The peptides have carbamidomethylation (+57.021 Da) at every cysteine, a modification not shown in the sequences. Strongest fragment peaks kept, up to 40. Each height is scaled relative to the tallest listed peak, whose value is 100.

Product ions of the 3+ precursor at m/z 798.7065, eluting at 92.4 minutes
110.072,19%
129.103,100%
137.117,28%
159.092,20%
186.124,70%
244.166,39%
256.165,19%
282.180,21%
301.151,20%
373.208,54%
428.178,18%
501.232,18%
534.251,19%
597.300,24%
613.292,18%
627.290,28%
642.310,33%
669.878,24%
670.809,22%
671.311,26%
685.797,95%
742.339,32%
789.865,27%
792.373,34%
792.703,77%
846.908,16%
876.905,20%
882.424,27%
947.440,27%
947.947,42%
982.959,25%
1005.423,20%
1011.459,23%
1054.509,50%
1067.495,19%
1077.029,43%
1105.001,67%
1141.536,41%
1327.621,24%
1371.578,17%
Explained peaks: 129.10 (y1-H2O) | 792.70 (parent-H2O^3) | 186.12 (b2) | 1105.00 (y21^2) | 373.21 (y3) | 1054.51 (y10) | 947.95 (y18^2 13C) | 1141.54 (y11) | 642.31 (y6) | 627.29 (b12^2) | 789.87 (y15^2) | 947.44 (y18^2) | 671.31 (b13^2 13C) | 982.96 (y19^2) | 1327.62 (y12) | 1011.46 (b20^2) | 670.81 (b13^2) | 301.15 (b3) | 159.09 (immonium W) | 876.91 (b17^2) | 110.07 (immonium H) | 1067.50 (b11) | 534.25 (b11^2) | 501.23 (b5)
First choice: GKDEAMAIGGHWSPSLDGPDPEK
Posterior probability: 0.90
PTMs: none
Elemental formula: C103H156N28O36S
Monoisotopic mass: 2393.0958 Da
Precursor mass error: +0.8 ppm
Intensity explained: 65%
Protein match: Cell division cycle and apoptosis regulator protein 1 (CCAR1, Q8IX12)
Location: 493-515
Species: Homo sapiens
Neutral mass: 2393.098 Da

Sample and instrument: organism=Homo sapiens. Experimental condition: material: cells; strain: 143B.TK- and its rho0 derivative (mixed); method: SILAC labelling, Q Exactive; silac mix: rho0 cells versus parental 143B.TK- cells. Proteolytic enzyme: trypsin. Fragmentation: HCD.